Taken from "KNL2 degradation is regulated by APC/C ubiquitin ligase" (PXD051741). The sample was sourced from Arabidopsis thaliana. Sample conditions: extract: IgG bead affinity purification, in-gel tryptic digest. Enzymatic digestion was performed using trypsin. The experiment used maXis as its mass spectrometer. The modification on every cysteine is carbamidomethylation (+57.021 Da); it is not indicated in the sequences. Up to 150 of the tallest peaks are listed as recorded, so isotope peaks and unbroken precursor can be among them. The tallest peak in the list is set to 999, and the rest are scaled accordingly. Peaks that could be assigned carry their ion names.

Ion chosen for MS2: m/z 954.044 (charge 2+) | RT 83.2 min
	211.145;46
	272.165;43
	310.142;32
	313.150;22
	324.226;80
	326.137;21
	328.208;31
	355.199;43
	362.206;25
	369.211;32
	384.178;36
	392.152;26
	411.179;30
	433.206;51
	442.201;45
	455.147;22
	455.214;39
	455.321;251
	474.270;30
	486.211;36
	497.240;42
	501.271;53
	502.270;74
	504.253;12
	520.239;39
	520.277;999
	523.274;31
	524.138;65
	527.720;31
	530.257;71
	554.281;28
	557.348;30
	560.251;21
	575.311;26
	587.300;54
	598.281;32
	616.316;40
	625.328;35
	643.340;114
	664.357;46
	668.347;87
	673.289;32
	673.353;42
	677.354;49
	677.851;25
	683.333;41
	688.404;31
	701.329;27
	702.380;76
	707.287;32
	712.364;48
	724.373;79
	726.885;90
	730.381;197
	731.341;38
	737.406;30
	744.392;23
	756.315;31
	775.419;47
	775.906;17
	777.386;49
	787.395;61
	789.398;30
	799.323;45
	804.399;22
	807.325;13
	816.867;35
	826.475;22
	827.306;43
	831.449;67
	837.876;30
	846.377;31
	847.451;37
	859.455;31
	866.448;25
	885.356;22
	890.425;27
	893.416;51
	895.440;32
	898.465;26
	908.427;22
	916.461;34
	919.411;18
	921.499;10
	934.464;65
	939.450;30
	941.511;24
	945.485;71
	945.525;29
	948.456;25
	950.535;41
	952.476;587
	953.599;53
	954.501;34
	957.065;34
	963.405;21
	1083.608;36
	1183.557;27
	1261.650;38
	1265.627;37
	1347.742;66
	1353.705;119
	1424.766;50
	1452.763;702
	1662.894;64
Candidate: no confident match